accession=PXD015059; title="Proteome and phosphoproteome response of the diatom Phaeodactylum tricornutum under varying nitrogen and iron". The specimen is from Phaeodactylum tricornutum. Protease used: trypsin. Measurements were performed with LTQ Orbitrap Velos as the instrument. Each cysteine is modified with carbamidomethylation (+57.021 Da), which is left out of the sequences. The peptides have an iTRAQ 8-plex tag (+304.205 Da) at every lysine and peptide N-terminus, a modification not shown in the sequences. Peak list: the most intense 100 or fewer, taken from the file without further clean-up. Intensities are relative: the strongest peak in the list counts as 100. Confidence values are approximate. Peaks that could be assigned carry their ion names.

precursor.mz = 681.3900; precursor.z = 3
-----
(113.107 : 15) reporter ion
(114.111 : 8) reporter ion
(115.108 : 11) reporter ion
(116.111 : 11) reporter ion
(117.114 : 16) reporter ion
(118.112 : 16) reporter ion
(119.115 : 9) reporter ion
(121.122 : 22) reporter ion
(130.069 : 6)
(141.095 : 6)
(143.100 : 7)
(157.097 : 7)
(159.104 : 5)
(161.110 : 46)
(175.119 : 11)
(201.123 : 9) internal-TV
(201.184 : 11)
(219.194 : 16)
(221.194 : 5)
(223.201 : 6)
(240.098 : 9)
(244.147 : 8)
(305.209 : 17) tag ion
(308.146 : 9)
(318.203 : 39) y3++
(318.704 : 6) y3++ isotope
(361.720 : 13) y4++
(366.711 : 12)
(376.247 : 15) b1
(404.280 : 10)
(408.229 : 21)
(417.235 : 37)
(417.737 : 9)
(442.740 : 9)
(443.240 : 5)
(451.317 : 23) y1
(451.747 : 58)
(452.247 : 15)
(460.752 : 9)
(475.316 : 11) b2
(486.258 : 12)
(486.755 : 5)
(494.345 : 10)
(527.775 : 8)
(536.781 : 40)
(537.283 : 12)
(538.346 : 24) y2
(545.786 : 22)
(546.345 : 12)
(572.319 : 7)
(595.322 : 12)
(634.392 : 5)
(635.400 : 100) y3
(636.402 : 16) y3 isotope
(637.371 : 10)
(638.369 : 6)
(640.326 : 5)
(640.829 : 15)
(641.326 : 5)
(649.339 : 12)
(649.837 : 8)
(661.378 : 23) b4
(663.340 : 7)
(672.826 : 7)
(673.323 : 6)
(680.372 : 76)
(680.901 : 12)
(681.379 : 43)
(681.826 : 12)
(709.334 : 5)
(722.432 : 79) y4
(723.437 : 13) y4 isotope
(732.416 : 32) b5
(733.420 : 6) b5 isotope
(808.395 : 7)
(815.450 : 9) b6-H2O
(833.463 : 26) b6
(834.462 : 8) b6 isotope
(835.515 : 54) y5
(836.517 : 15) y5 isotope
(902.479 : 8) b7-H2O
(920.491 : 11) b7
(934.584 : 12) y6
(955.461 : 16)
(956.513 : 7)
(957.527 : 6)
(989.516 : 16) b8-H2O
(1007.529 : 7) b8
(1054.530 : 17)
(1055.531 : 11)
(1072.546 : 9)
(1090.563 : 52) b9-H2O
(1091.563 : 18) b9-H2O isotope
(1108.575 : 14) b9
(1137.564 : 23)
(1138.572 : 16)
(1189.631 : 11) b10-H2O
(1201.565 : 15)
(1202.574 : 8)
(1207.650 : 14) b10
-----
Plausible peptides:
1. AVADATSSTVISPSK: 99%
Modifications: only the fixed ones
Formula: C74[13C]14H152N22[15N]2O30
Precursor error: -1.7 ppm
Share of listed intensity explained: 49%
Cleavages seen: 13 of 14
Species: Phaeodactylum tricornutum
Observed mass: 2041.148 Da
Order not fixed by the main ion series: A3-D4